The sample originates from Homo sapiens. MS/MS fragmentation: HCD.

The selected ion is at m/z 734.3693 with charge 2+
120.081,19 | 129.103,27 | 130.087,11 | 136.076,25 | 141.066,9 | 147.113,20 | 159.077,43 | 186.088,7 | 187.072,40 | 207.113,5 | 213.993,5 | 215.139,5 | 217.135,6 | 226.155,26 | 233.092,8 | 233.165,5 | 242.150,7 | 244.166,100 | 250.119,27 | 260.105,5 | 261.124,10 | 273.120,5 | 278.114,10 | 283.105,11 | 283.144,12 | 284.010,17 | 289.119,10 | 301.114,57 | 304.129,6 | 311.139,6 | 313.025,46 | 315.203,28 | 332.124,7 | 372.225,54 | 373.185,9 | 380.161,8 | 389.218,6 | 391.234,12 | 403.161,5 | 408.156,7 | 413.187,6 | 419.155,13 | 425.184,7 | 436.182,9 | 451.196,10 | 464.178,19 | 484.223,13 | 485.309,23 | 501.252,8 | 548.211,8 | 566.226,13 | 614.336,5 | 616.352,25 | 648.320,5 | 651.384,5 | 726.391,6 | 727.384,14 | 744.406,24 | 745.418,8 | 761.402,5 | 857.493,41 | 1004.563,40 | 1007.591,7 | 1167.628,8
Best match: DANYFLQMIGAPK (prob. 0.99)
Modified residues: none | Explained intensity: 72% | Protein: Carbohydrate sulfotransferase 9 (CHST9, Q7L1S5) | Taxon: Homo sapiens | Residues the ladder does not order: D1-A2
Explained peaks:
120.081,19 <immonium F> | 129.103,27 <y(1)-H2O> | 130.087,11 <y(1)-NH3> | 136.076,25 <immonium Y> | 141.066,9 <none> | 147.113,20 <y(1)> | 159.077,43 <a(2)> | 186.088,7 <int AN> | 187.072,40 <b(2)> | 207.113,5 <none> | 213.993,5 <none> | 215.139,5 <none> | 217.135,6 <none> | 226.155,26 <y(2)-H2O> | 233.092,8 <none> | 233.165,5 <none> | 242.150,7 <int LQ> | 244.166,100 <y(2)> | 250.119,27 <int NY-CO> | 260.105,5 <int QM> | 261.124,10 <none> | 273.120,5 <a(3)> | 278.114,10 <int NY> | 283.105,11 <b(3)-H2O> | 283.144,12 <int YF-CO> | 284.010,17 <none> | 289.119,10 <none> | 301.114,57 <b(3)> | 304.129,6 <none> | 311.139,6 <int YF> | 313.025,46 <none> | 315.203,28 <y(3)> | 332.124,7 <none> | 372.225,54 <y(4)> | 373.185,9 <none> | 380.161,8 <none> | 389.218,6 <int FLQ> | 391.234,12 <none> | 403.161,5 <none> | 408.156,7 <none> | 413.187,6 <none> | 419.155,13 <none> | 425.184,7 <int NYF> | 436.182,9 <a(4)> | 451.196,10 <none> | 464.178,19 <b(4)> | 484.223,13 <none> | 485.309,23 <y(5)> | 501.252,8 <none> | 548.211,8 <none> | 566.226,13 <none> | 614.336,5 <none> | 616.352,25 <y(6)> | 648.320,5 <none> | 651.384,5 <none> | 726.391,6 <none> | 727.384,14 <y(7)-NH3> | 744.406,24 <y(7)> | 745.418,8 <none> | 761.402,5 <none> | 857.493,41 <y(8)> | 1004.563,40 <y(9)> | 1007.591,7 <none> | 1167.628,8 <y(10)>